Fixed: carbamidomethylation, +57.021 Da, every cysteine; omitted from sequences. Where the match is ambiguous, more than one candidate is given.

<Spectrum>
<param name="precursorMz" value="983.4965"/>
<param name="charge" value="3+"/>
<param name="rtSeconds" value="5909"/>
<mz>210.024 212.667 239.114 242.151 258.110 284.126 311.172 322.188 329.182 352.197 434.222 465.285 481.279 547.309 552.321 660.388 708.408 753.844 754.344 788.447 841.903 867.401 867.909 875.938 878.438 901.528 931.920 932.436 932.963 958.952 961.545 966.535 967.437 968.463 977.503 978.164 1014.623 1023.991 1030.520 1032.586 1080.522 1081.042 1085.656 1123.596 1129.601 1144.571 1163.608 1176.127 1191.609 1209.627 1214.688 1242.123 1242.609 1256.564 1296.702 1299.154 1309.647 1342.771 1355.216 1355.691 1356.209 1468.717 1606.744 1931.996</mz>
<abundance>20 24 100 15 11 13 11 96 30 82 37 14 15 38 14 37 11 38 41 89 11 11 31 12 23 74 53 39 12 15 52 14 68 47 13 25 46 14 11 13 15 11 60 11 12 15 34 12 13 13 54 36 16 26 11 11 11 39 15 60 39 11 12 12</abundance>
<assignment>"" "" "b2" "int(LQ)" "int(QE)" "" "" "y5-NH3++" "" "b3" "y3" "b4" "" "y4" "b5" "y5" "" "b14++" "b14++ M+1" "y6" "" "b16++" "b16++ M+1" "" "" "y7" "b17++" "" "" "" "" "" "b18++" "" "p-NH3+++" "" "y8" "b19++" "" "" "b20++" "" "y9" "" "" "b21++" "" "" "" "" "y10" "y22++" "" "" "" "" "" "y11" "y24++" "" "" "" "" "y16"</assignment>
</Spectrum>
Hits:
#1 THLLSAAQGHMDEDVQEALLQIIQMR as its M+1 isotope, probability 90%
PTMs: none; Elemental formula: C125H207N37O41S2; Calculated mass: 2946.4692 Da; From protein: Uveal autoantigen with coiled-coil domains and ankyrin repeats (UACA, Q9BZF9); Protein positions: 1386-1411

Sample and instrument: The sample derives from Homo sapiens. Sample details: material: lung tissue; clinical group: adjacent non-malignant lung tissue; method: nanoLC-MS/MS, Q Exactive Plus, data-dependent, label-free. Peptides were produced with trypsin as the protease. Fragmentation was done with HCD.